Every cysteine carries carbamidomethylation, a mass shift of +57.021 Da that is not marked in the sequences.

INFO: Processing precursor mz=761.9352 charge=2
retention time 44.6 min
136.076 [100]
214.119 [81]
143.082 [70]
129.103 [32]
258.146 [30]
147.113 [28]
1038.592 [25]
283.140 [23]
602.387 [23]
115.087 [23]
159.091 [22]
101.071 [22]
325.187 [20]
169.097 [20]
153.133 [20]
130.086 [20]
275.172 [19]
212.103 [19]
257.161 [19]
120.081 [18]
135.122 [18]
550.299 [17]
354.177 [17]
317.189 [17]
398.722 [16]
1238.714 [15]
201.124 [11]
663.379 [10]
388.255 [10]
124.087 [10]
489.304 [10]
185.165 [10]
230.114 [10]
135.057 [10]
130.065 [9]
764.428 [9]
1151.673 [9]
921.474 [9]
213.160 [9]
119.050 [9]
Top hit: AAAASLGEHILTLQK
Posterior probability: 99%
Competing matches: none found
Mods: none
Elemental formula: C67H115N19O21
Error: +2.9 ppm
Explained intensity: 58%
Order not fixed by the main ion series: G7-I10
Marked peaks: 147.113 = y1+; 275.172 = y2+; 388.255 = y3+; 489.304 = y4+; 602.387 = y5+; 1038.592 = y9+; 1151.673 = y10+; 1238.714 = y11+; 143.082 = b2+; 214.119 = b3+; 921.474 = b10+; 129.103 = y1-H2O+; 130.086 = y1-NH3+; 257.161 = y2-H2O+; 258.146 = y2-NH3+; 354.177 = b5-H2O+; 115.087 = a2+; 201.124 = int SL; 212.103 = int AAS-H2O; 230.114 = int AAS; 101.071 = imm. Q

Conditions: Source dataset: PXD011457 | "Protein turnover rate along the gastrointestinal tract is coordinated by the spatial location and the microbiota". The biological material was derived from Mus musculus. Sample conditions: treatment: germ-free. Proteolysis: trypsin. Ion dissociation was performed by HCD.